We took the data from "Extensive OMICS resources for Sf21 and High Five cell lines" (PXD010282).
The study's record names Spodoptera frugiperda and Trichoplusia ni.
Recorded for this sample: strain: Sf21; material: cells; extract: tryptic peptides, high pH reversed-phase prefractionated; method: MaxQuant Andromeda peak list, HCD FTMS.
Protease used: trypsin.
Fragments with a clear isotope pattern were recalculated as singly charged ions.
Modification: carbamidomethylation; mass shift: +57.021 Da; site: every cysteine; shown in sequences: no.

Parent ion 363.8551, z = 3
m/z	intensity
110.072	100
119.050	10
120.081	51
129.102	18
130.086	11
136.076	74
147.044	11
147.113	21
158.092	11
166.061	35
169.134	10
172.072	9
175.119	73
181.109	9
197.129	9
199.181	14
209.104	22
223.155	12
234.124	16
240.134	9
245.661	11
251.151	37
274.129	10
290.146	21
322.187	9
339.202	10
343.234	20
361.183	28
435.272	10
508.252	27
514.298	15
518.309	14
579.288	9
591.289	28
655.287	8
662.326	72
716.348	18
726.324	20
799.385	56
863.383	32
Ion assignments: y1 +R at 175.119 | y2 +D at 290.146 | y3 +A at 361.183 | y4 +F at 508.252 | y5 +M(ox) at 655.287 | y6 +A at 726.324 | y7 +H at 863.383 | b4 at 435.272 | y1-NH3 at 158.092 | y5-CH4SO at 591.289 | y6-CH4SO at 662.326 | y7-CH4SO at 799.385 | b5-CH4SO at 518.309 | a2 at 199.181 | int. HA-CO at 181.109 | int. HA at 209.104 | int. IH-CO at 223.155 | int. IH at 251.151 | int. IHA at 322.187 | imm. H at 110.072 | imm. F at 120.081
Plausible peptides:
1) LIHAM(ox)FADR	secure
Elemental formula: C48H76N14O13S
Precursor mass error: -0.2 ppm
Matched intensity: 67%
Backbone bonds with an ion: 7 of 8
Residues whose order the peaks leave open: none